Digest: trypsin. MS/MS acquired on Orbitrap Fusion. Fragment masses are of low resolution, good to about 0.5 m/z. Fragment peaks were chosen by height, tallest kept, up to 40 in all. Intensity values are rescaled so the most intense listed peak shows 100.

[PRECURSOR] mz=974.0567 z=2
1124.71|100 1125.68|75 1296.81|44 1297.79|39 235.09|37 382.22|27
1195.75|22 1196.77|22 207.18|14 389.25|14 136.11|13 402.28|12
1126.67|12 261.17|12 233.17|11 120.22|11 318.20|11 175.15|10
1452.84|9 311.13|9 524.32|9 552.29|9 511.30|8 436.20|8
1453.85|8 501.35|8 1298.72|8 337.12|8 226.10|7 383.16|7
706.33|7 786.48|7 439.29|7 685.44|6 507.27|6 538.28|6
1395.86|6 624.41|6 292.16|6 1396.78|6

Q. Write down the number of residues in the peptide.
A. Number of residues: 19.

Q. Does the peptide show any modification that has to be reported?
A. Negative.

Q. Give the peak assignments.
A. {"175.15": "y1", "402.28": "y4", "501.35": "y5", "685.44": "y7", "786.48": "y8", "1124.71": "y11", "1195.75": "y12", "1296.81": "y13", "1395.86": "y14", "1452.84": "y15", "235.09": "b2", "382.22": "b3", "552.29": "b5", "207.18": "a2", "524.32": "a5", "120.22": "F immonium", "136.11": "Y immonium", "383.16": "b3 13C", "1125.68": "y11 13C", "1297.79": "y13 13C", "1396.78": "y14 13C", "1453.85": "y15 13C"}

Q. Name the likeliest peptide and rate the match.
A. AYFLGVTAPQLTALVGGLR
Confidence in the match: very strong